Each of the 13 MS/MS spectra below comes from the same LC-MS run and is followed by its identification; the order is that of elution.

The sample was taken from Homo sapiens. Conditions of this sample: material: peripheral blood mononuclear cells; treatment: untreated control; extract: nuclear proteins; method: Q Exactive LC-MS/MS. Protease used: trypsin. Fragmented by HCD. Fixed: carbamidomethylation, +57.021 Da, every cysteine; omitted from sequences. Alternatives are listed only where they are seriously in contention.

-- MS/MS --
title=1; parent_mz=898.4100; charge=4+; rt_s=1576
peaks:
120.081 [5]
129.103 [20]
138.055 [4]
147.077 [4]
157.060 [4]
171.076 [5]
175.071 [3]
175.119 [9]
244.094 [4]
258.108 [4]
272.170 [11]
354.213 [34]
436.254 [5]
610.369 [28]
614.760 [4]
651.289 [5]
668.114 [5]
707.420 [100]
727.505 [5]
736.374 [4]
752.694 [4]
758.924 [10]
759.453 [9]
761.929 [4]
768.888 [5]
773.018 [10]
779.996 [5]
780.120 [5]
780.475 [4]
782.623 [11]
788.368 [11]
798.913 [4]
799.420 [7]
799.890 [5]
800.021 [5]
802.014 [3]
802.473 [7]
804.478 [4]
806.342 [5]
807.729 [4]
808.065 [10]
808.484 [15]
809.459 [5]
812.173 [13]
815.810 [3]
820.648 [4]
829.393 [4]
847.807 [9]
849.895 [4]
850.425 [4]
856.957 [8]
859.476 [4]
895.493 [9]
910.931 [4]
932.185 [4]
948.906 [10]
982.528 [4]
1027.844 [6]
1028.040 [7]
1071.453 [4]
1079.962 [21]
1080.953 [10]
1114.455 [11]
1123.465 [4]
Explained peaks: 175.119 -> y1; 272.170 -> y2; 610.369 -> y5; 707.420 -> y6; 354.213 -> y6^2; 808.484 -> y7; 895.493 -> y8; 982.528 -> y9; 948.906 -> b18^2; 1079.962 -> b20^2; 1123.465 -> b21^2; 1071.453 -> b20-17^2; 1114.455 -> b21-18^2; 147.077 -> int SS-28; 157.060 -> int SS-18; 175.071 -> int SS; 244.094 -> int NE; 436.254 -> int PPLQ; 120.081 -> Imm-F
Candidates, best first:
1. KLNSSSSSSSNSSNEREDFDSTSSSSSTPPLQPR at M+1 | probable, 90%
Modified residues: none
Chemical formula: C142H229N45O64
Bonds covered: 10 of 33
Source protein: Cullin-4B (CUL4B, Q13620)
Species: Homo sapiens
Order taken from the database: K1-D18, F19-D20, T22-S25, P30-Q32

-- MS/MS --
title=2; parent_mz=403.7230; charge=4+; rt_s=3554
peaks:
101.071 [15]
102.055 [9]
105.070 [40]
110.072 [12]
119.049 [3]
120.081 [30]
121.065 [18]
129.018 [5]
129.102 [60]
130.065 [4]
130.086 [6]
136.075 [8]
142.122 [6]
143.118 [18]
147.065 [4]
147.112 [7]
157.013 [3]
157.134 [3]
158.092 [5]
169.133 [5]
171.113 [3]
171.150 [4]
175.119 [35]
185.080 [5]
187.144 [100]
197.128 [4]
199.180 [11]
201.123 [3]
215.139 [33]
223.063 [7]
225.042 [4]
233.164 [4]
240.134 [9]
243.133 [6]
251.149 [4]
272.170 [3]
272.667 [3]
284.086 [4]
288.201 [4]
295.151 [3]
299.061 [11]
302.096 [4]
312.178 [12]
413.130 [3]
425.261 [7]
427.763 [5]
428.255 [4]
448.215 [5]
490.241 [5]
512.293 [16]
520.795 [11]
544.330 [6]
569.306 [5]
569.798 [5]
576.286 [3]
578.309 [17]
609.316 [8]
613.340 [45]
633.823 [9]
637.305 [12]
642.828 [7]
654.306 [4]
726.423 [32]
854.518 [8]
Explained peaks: 175.119 -> y1; 312.178 -> y2; 425.261 -> y3; 512.293 -> y4; 613.340 -> y5; 726.423 -> y6; 854.518 -> y7; 427.763 -> y7^2; 520.795 -> y9^2; 578.309 -> y10^2; 642.828 -> y11^2; 215.139 -> b2; 158.092 -> y1-17; 295.151 -> y2-17; 569.306 -> y10-18^2; 569.798 -> y10-17^2; 633.823 -> y11-18^2; 197.128 -> b2-18; 187.144 -> a2; 201.123 -> int SL; 243.133 -> int IE; 251.149 -> int LH; 284.086 -> int EN(+0.98)G-18; 302.096 -> int EN(+0.98)G; 102.055 -> Imm-E; 110.072 -> Imm-H
Candidates, best first:
1. TLIEN(+0.98)GEKITSLHR | confident, 99%
Modified residues: deamidation on N5
Chemical formula: C69H118N20O24
Bonds covered: 11 of 13
Source protein: Nuclear pore glycoprotein p62 (NUP62, P37198)
Species: Homo sapiens
Order taken from the database: T1-L2, G6-E7

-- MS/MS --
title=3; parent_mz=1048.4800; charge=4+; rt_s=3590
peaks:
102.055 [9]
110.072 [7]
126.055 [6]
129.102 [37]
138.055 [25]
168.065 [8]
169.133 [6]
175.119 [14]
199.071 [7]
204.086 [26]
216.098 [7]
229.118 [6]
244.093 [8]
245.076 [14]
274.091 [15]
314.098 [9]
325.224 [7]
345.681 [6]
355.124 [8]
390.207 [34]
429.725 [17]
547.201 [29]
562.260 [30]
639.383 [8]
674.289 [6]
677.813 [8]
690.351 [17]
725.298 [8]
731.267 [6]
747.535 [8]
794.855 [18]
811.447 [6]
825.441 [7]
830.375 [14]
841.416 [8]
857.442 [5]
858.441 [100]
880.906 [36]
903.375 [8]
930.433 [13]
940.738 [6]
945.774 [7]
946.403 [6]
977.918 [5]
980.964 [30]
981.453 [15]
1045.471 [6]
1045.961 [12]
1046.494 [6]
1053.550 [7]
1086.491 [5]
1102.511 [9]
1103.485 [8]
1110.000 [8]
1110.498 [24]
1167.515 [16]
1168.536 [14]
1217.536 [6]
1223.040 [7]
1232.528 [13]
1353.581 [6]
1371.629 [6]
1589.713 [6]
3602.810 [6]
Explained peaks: 175.119 -> y1; 390.207 -> y3; 562.260 -> y5; 690.351 -> y6; 345.681 -> y6^2; 858.441 -> y8; 429.725 -> y8^2; 1102.511 -> y10; 1217.536 -> y11; 794.855 -> y15^2; 830.375 -> y16^2; 880.906 -> y17^2; 930.433 -> y18^2; 980.964 -> y19^2; 1045.471 -> y20^2; 1110.000 -> y21^2; 1167.515 -> y22^2; 1353.581 -> y25^2; 547.201 -> b5; 1086.491 -> b11; 1371.629 -> b14; 841.416 -> y8-17; 1223.040 -> y23-17^2; 314.098 -> b3-18; 725.298 -> b7-18; 1168.536 -> b12-17; 677.813 -> b14-17^2; 977.918 -> b19-17^2; 216.098 -> int NT; 229.118 -> int DL; 244.093 -> int EN; 245.076 -> int DE; 325.224 -> int PVK; 102.055 -> Imm-E; 1110.498 -> y21^2 13C
Candidates, best first:
1. DSENTPVKGGTVADLDEQDEETVTAGGKEDEDPAKGDQSR at M+1 | probable, 90%
Modified residues: none
Chemical formula: C168H269N49O76
Bonds covered: 19 of 39
Source protein: SWI/SNF complex subunit SMARCC1 (SMARCC1, Q92922)
Species: Homo sapiens
Order taken from the database: D1-T5, P6-T11, V12-D14, D16-Q18, G26-E29, E31-D32, P33-A34, G36-D37, Q38-S39

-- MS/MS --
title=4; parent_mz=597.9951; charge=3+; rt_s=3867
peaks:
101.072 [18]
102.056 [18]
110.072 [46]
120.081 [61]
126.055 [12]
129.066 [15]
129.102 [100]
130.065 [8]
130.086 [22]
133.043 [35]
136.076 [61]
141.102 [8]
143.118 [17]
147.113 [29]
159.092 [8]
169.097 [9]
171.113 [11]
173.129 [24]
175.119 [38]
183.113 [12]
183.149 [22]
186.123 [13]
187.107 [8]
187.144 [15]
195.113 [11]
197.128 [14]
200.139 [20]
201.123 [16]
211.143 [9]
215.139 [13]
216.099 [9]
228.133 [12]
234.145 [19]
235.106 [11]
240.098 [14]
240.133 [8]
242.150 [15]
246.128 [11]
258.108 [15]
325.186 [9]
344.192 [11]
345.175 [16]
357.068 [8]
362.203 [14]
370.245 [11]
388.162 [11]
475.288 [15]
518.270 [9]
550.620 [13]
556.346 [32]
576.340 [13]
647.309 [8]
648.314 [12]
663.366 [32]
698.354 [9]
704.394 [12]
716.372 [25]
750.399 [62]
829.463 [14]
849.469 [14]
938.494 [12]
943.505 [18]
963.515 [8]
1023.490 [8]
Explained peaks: 147.113 -> y1; 234.145 -> y2; 362.203 -> y3; 475.288 -> y4; 576.340 -> y5; 663.366 -> y6; 750.399 -> y7; 849.469 -> y8; 963.515 -> y9; 370.245 -> b3; 556.346 -> b5; 716.372 -> b6; 829.463 -> b7; 943.505 -> b8; 129.102 -> y1-18; 130.086 -> y1-17; 344.192 -> y3-18; 345.175 -> y3-17; 101.072 -> Imm-Q; 133.043 -> Imm-C(cam)
Candidates, best first:
1. KIQSVCLNVSSTLQSK | confident, 99%
Modified residues: only the fixed ones
Chemical formula: C75H134N22O26S
Bonds covered: 12 of 15
Source protein: Integrator complex subunit 7 (INTS7, Q9NVH2)
Species: Homo sapiens
Order taken from the database: K1-Q3, S4-V5

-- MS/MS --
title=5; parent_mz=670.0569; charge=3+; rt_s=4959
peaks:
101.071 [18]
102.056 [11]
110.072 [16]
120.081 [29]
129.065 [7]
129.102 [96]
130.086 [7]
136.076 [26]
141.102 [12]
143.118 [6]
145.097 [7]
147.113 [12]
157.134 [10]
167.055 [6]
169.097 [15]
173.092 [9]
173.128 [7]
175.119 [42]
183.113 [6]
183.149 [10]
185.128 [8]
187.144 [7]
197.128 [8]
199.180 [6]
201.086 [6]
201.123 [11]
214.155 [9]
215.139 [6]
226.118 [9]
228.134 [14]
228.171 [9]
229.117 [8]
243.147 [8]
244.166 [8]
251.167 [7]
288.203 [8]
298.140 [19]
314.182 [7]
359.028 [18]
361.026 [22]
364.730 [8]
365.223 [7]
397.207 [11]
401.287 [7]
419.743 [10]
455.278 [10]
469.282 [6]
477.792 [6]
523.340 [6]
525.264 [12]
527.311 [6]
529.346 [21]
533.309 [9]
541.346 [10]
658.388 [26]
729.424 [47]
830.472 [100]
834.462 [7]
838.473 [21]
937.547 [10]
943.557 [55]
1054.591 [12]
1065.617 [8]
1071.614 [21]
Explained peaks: 175.119 -> y1; 288.203 -> y2; 401.287 -> y3; 529.346 -> y4; 658.388 -> y5; 729.424 -> y6; 830.472 -> y7; 943.557 -> y8; 1071.614 -> y9; 228.171 -> b2; 541.346 -> b5; 838.473 -> b8; 419.743 -> b8^2; 937.547 -> b9; 469.282 -> b9^2; 533.309 -> b10^2; 1054.591 -> y9-17; 527.311 -> y9-18^2; 523.340 -> b5-18; 141.102 -> int AP-28; 145.097 -> int TA-28; 169.097 -> int AP; 173.092 -> int TA; 187.144 -> int IT-28; 197.128 -> int IT-18; 201.086 -> int AE; 201.123 -> int EV-28; 215.139 -> int IT; 228.134 -> int VQ; 229.117 -> int EV; 243.147 -> int KN; 298.140 -> int PAE; 314.182 -> int NKA; 397.207 -> int PAEV; 525.264 -> int PAEVQ; 101.071 -> Imm-Q; 102.056 -> Imm-E
Candidates, best first:
1. VKNKAPAEVQITAEQLLR | confident, 98%
Modified residues: none
Chemical formula: C88H154N26O27
Bonds covered: 12 of 17
Source protein: Crooked neck-like protein 1 (CRNKL1, Q9BZJ0)
Species: Homo sapiens
Order taken from the database: V1-K2, N3-A5, P6-E8

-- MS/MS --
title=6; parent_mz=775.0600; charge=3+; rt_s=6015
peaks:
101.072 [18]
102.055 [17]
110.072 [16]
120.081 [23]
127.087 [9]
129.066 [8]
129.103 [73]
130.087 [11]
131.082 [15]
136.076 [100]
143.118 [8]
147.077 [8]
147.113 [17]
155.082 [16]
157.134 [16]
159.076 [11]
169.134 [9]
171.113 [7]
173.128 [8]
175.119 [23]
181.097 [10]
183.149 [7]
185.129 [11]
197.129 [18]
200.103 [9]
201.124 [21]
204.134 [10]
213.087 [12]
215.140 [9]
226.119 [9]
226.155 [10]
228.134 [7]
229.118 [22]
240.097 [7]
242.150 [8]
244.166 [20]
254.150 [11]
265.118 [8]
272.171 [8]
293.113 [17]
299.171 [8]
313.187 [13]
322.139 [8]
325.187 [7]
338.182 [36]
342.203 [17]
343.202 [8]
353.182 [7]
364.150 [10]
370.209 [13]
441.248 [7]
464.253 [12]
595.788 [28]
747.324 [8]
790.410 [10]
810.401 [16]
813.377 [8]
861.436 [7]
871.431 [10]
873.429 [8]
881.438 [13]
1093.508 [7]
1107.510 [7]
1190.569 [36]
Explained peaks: 147.113 -> y1; 244.166 -> y2; 810.401 -> y8; 881.438 -> y9; 1093.508 -> y11; 1190.569 -> y12; 595.788 -> y12^2; 159.076 -> b2; 322.139 -> b3; 129.103 -> y1-18; 130.087 -> y1-17; 226.155 -> y2-18; 131.082 -> a2; 226.119 -> int APG; 242.150 -> int AGI; 299.171 -> int GIQ; 313.187 -> int IQA; 364.150 -> int AYE; 370.209 -> int AGIQ; 101.072 -> Imm-Q; 102.055 -> Imm-E; 136.076 -> Imm-Y
Candidates, best first:
1. SAYEAGIQALKPPDAPGPDEAPK at M+1 | probable, 90%
Modified residues: none
Chemical formula: C103H160N26O35
Bonds covered: 8 of 22
Source protein: Neurabin-2 (PPP1R9B, Q96SB3)
Species: Homo sapiens
Order taken from the database: S1-A2, E4-K11, P13-D14, P16-A21

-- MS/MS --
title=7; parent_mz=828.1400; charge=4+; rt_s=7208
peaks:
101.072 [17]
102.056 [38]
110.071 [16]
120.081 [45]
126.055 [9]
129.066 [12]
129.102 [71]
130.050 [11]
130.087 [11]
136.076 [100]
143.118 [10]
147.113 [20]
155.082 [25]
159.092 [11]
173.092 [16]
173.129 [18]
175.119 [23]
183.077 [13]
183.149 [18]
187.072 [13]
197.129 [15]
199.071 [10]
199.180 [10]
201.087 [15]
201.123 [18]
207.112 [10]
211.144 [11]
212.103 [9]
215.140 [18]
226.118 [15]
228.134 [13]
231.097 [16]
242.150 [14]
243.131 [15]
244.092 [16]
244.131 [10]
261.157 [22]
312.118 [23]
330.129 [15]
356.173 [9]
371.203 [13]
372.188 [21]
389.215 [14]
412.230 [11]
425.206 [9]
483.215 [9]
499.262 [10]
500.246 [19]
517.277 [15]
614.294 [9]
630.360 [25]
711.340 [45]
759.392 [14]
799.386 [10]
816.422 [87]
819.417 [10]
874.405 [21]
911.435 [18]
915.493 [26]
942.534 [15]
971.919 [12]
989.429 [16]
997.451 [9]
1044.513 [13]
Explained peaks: 147.113 -> y1; 261.157 -> y2; 389.215 -> y3; 517.277 -> y4; 630.360 -> y5; 759.392 -> y6; 816.422 -> y7; 915.493 -> y8; 1044.513 -> y9; 201.087 -> b2; 330.129 -> b3; 129.102 -> y1-18; 130.087 -> y1-17; 244.131 -> y2-17; 372.188 -> y3-17; 499.262 -> y4-18; 500.246 -> y4-17; 371.203 -> y6-18^2; 799.386 -> y7-17; 183.077 -> b2-18; 312.118 -> b3-18; 425.206 -> b4-18; 997.451 -> b10-17; 102.056 -> a1; 173.092 -> a2; 187.072 -> int GE; 231.097 -> int ET; 242.150 -> int IQ; 244.092 -> int EN; 101.072 -> Imm-Q; 136.076 -> Imm-Y
Candidates, best first:
1. EAELENSGLALYDGKDGTDGETEVGEIQQNK | probable, 90%
Modified residues: none
Chemical formula: C137H217N37O58
Bonds covered: 11 of 30
Source protein: Zinc finger CCHC domain-containing protein 8 (ZCCHC8, Q6NZY4)
Species: Homo sapiens
Order taken from the database: E1-A2, L4-T22

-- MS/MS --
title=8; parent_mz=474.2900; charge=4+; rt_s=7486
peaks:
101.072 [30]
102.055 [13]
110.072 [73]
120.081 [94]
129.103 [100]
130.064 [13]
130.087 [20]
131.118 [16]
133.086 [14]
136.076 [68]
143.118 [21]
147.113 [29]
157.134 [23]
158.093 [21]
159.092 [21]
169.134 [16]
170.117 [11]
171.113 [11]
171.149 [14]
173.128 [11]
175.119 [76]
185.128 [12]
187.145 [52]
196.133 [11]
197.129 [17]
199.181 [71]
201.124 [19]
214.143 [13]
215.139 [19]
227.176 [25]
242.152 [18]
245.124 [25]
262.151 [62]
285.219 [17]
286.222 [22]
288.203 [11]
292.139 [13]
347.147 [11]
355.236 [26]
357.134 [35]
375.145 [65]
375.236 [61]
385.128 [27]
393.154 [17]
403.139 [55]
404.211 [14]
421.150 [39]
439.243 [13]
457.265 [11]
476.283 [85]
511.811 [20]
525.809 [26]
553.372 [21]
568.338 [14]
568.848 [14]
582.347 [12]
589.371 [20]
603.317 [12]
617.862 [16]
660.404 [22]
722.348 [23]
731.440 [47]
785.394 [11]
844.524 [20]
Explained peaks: 175.119 -> y1; 262.151 -> y2; 375.236 -> y3; 476.283 -> y4; 589.371 -> y5; 660.404 -> y6; 731.440 -> y7; 844.524 -> y8; 568.338 -> y11^2; 227.176 -> b2; 355.236 -> b3; 525.809 -> b9^2; 582.347 -> b10^2; 617.862 -> b11^2; 158.093 -> y1-17; 245.124 -> y2-17; 199.181 -> a2; 157.134 -> int LA-28; 173.128 -> int LS-28; 185.128 -> int LA; 187.145 -> int IT-28; 197.129 -> int IT-18; 201.124 -> int LS; 215.139 -> int IT; 242.152 -> int LQ; 292.139 -> int PGH; 101.072 -> Imm-Q; 110.072 -> Imm-H; 136.076 -> Imm-Y
Candidates, best first:
1. LLQLKYPGHLAAITLSR | probable, 90%
Modified residues: none
Chemical formula: C88H148N24O22
Bonds covered: 11 of 16
Source protein: Actin-related protein 5 (ACTR5, Q9H9F9)
Species: Homo sapiens
Order taken from the database: L4-Y6, P7-H9

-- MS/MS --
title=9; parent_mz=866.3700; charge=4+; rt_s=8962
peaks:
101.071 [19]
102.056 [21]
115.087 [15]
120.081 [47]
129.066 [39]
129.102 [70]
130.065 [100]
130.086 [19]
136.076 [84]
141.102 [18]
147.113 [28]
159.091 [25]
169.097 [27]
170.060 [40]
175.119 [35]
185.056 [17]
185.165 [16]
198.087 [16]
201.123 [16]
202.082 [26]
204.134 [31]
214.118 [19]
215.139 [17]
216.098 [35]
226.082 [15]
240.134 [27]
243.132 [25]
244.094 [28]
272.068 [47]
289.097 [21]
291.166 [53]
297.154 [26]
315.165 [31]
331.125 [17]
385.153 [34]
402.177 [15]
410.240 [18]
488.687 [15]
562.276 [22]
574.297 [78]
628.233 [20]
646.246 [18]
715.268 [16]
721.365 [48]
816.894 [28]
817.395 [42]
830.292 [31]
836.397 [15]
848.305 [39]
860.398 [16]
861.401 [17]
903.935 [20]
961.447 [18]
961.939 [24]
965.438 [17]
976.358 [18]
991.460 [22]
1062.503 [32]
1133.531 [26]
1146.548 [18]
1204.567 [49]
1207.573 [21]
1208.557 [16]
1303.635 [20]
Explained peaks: 147.113 -> y1; 204.134 -> y2; 291.166 -> y3; 574.297 -> y5; 721.365 -> y6; 836.397 -> y7; 965.438 -> y8; 1207.573 -> y10; 816.894 -> y14^2; 860.398 -> y15^2; 903.935 -> y16^2; 961.447 -> y17^2; 289.097 -> b2; 402.177 -> b3; 646.246 -> b5; 848.305 -> b7; 976.358 -> b9; 129.102 -> y1-18; 130.086 -> y1-17; 272.068 -> b2-17; 385.153 -> b3-17; 628.233 -> b5-18; 715.268 -> b6-18; 830.292 -> b7-18; 101.071 -> a1; 129.066 -> int AG; 141.102 -> int PA-28; 169.097 -> int PA; 198.087 -> int GAS-18; 202.082 -> int SN; 215.139 -> int LE-28; 216.098 -> int GAS; 226.082 -> int NE-18; 240.134 -> int PAA; 243.132 -> int LE; 244.094 -> int NE; 331.125 -> int SNE; 102.056 -> Imm-E; 120.081 -> Imm-F; 136.076 -> Imm-Y; 159.091 -> Imm-W; 817.395 -> y14^2 13C
Candidates, best first:
1. QCLEDSDAGASNEYDSSPAAWNKEDFPWSGK at M+1 | probable, 90%
Modified residues: only the fixed ones
Chemical formula: C148H209N39O56S
Bonds covered: 17 of 30
Source protein: ATP-dependent DNA helicase Q1 (RECQL, P46063)
Species: Homo sapiens
Order taken from the database: Q1-C2, E4-D5, S6-D7, A8-G9, A10-Y14, P18-W21, N22-K23, P27-W28

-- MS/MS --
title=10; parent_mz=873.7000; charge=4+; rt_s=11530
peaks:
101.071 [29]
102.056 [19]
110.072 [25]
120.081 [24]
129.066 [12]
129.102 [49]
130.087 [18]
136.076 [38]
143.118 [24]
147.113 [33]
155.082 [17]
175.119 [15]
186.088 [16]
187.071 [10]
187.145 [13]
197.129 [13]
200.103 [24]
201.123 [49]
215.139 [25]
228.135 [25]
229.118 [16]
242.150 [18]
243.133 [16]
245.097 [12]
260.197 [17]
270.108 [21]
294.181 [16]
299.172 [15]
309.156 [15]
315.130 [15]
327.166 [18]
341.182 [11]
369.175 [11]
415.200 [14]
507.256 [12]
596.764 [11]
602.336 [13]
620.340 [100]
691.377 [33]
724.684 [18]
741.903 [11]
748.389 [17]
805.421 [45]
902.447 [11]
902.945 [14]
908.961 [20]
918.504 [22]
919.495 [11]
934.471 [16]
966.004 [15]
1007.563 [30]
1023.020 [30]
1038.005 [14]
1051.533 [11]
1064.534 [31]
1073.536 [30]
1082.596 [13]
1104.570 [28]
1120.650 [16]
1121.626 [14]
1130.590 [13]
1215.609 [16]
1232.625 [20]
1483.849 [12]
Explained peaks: 147.113 -> y1; 294.181 -> y2; 691.377 -> y6; 805.421 -> y7; 918.504 -> y8; 1104.570 -> y10; 1232.625 -> y11; 507.256 -> b5; 620.340 -> b6; 934.471 -> b9; 908.961 -> b16^2; 1023.020 -> b18^2; 1073.536 -> b19^2; 129.102 -> y1-18; 130.087 -> y1-17; 1215.609 -> y11-17; 602.336 -> b6-18; 1064.534 -> b19-18^2; 186.088 -> int QG; 187.071 -> int AD; 187.145 -> int TI-28; 197.129 -> int TI-18; 200.103 -> int QA; 201.123 -> int LD-28; 215.139 -> int TI; 228.135 -> int VQ; 229.118 -> int LD; 242.150 -> int IQ; 243.133 -> int EL; 299.172 -> int IQG; 309.156 -> int PTQ-18; 315.130 -> int QAD; 327.166 -> int PTQ; 101.071 -> Imm-Q; 102.056 -> Imm-E; 120.081 -> Imm-F; 136.076 -> Imm-Y
Candidates, best first:
1. KSGYAIQADEEQLRVQLDTIQGELNAPTQFK at M+1 | probable, 90%
Modified residues: none
Chemical formula: C152H244N42O52
Bonds covered: 13 of 30
Source protein: Nucleoporin p54 (NUP54, Q7Z3B4)
Species: Homo sapiens
Order taken from the database: K1-A5, Q7-D9, E10-Q16, L17-D18, G22-E23, A26-Q29

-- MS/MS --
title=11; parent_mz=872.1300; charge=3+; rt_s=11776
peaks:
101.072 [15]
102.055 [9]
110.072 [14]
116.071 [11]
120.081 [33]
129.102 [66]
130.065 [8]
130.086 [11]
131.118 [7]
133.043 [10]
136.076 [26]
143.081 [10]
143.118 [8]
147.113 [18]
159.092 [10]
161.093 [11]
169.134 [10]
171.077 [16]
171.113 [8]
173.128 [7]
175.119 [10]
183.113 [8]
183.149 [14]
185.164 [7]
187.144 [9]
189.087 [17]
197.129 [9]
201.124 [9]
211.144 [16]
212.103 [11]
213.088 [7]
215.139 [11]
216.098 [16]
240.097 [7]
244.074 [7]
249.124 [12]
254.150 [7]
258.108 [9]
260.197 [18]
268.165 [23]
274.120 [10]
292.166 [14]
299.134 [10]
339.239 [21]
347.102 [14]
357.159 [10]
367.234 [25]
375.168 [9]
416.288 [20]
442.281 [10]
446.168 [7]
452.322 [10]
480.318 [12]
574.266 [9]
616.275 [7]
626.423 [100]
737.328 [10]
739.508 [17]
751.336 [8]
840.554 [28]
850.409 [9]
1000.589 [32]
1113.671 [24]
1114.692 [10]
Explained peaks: 147.113 -> y1; 260.197 -> y2; 416.288 -> y4; 626.423 -> y6; 739.508 -> y7; 840.554 -> y8; 1000.589 -> y9; 1113.671 -> y10; 189.087 -> b2; 129.102 -> y1-18; 130.086 -> y1-17; 171.077 -> b2-18; 258.108 -> b3-18; 161.093 -> a2; 268.165 -> int PLG; 347.102 -> int CDA; 357.159 -> int LCT-18; 367.234 -> int PLGV; 375.168 -> int LCT; 446.168 -> int CDAV; 480.318 -> int PLGVL; 101.072 -> Imm-Q; 120.081 -> Imm-F; 133.043 -> Imm-C(cam); 136.076 -> Imm-Y
Candidates, best first:
1. STSQTFIYKCDAVLCTLPLGVLK | probable, 90%
Modified residues: only the fixed ones
Chemical formula: C117H192N28O35S2
Bonds covered: 9 of 22
Source protein: Lysine-specific histone demethylase 1A (KDM1A, O60341)
Species: Homo sapiens
Order taken from the database: S1-T2, S3-V13, P18-L19, G20-V21

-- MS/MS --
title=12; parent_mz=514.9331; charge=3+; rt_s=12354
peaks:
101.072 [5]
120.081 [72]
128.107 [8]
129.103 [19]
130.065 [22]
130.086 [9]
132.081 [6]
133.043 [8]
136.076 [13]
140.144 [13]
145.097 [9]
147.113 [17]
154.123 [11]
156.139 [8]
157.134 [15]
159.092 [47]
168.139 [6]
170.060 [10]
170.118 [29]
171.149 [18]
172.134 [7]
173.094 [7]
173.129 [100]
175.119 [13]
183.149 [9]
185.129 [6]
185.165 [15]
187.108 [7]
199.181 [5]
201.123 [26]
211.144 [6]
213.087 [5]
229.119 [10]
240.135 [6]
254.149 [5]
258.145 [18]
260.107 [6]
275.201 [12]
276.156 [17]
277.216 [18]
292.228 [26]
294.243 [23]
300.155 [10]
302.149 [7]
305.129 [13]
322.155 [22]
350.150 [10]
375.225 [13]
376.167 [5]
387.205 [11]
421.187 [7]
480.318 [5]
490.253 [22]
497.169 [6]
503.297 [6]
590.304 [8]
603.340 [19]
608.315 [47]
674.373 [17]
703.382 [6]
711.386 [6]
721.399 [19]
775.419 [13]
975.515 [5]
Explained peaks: 147.113 -> y1; 276.156 -> y2; 375.225 -> y3; 490.253 -> y4; 603.340 -> y5; 674.373 -> y6; 775.419 -> y7; 201.123 -> b2; 387.205 -> b3; 129.103 -> y1-18; 130.086 -> y1-17; 258.145 -> y2-18; 130.065 -> y2-17^2; 975.515 -> y9-18; 173.129 -> a2; 145.097 -> int TA-28; 157.134 -> int AL-28; 173.094 -> int TA; 185.129 -> int AL; 229.119 -> int LD; 300.155 -> int ALD; 322.155 -> int WY-28; 350.150 -> int WY; 421.187 -> int WYA; 120.081 -> Imm-F; 136.076 -> Imm-Y; 159.092 -> Imm-W
Candidates, best first:
1. SIWYAFTALDVEK | confident, 99%
Modified residues: none
Chemical formula: C74H107N15O21
Bonds covered: 9 of 12
Source protein: Differentially expressed in FDCP 6 homolog (DEF6, Q9H4E7)
Species: Homo sapiens
Order taken from the database: S1-I2, Y4-F6

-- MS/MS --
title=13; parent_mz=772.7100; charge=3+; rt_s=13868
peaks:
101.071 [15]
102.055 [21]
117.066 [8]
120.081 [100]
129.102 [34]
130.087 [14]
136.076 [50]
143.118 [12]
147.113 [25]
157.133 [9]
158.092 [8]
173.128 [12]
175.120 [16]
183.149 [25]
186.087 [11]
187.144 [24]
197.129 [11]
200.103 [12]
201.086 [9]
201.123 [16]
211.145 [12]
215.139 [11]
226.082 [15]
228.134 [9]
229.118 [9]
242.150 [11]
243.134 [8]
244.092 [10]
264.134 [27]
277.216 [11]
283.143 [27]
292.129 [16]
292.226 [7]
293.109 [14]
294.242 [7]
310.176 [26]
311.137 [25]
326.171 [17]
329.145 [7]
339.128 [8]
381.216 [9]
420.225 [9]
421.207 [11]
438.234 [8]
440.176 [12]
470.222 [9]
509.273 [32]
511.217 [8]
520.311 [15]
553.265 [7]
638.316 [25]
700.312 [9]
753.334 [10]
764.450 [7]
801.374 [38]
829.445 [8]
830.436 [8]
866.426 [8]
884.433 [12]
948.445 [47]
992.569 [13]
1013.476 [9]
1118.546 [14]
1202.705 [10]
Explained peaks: 147.113 -> y1; 310.176 -> y2; 438.234 -> y3; 509.273 -> y4; 638.316 -> y5; 801.374 -> y6; 948.445 -> y7; 1118.546 -> y9; 470.222 -> b5; 700.312 -> b7; 884.433 -> b9; 1013.476 -> b10; 129.102 -> y1-18; 130.087 -> y1-17; 420.225 -> y3-18; 421.207 -> y3-17; 339.128 -> b4-18; 553.265 -> b6-18; 753.334 -> b8-18; 866.426 -> b9-18; 158.092 -> int NA-28; 173.128 -> int SL-28; 186.087 -> int NA; 187.144 -> int LT-28; 197.129 -> int LT-18; 200.103 -> int AQ; 201.086 -> int EA; 201.123 -> int SL; 215.139 -> int LT; 226.082 -> int EN-18; 242.150 -> int AGI; 243.134 -> int LE; 244.092 -> int EN; 264.134 -> int QY-28; 283.143 -> int FY-28; 292.129 -> int QY; 311.137 -> int FY; 329.145 -> int EAQ; 511.217 -> int FYEA; 101.071 -> Imm-Q; 102.055 -> Imm-E; 120.081 -> Imm-F; 136.076 -> Imm-Y
Candidates, best first:
1. N(+0.98)GPSLTEALENAGIFYEAQYK | confident, 99%
Modified residues: deamidation on N1
Chemical formula: C104H154N24O36
Bonds covered: 12 of 20
Source protein: Regulation of nuclear pre-mRNA domain-containing protein 2 (RPRD2, Q5VT52)
Species: Homo sapiens
Order taken from the database: N1-L5, T6-E7, A8-L9, N11-A12, G13-I14